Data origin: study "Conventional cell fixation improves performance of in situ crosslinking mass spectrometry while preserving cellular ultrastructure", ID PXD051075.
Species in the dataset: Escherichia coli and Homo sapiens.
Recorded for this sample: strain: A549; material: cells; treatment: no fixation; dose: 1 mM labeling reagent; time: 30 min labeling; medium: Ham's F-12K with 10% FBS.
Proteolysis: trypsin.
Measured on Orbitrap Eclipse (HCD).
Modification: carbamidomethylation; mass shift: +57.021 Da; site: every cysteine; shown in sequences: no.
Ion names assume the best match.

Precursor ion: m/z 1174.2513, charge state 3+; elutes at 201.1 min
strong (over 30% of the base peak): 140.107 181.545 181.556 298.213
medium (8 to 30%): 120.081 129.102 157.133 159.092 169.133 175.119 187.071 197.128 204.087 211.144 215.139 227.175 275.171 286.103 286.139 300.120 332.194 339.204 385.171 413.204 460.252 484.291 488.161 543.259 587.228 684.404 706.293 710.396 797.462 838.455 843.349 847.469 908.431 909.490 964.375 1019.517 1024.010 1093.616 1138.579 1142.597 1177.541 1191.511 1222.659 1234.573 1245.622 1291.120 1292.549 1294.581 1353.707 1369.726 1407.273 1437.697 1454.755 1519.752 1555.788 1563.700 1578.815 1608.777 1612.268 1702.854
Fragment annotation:
y3+ +GAK	275.171
y4+ +G	332.194
y5+ +Q	460.252
y7+ +HL	710.396
y9+ +GA	838.455
y10+ +A	909.490
y11+ +K[Propionyl]	1093.616
y12+ +E	1222.659
y13+ +M	1353.707
y14+ +T	1454.755
y15+ +T	1555.788
y16+ +F	1702.854
y20++	1024.010
y31++	1612.268
b2+ +IK[Propionyl]	298.213
b3+ +W	484.291
y1-H2O+	129.102
y14-NH3+	1437.697
K[Propionyl]WGD internal	543.259
imm. F	120.081
imm. W	159.092
Candidate: IK[Propionyl]WGDAGAEYVVESTGVFTTMEK[Propionyl]AGAHLQGGAK (confidence 40%) / anything else (confidence 60%)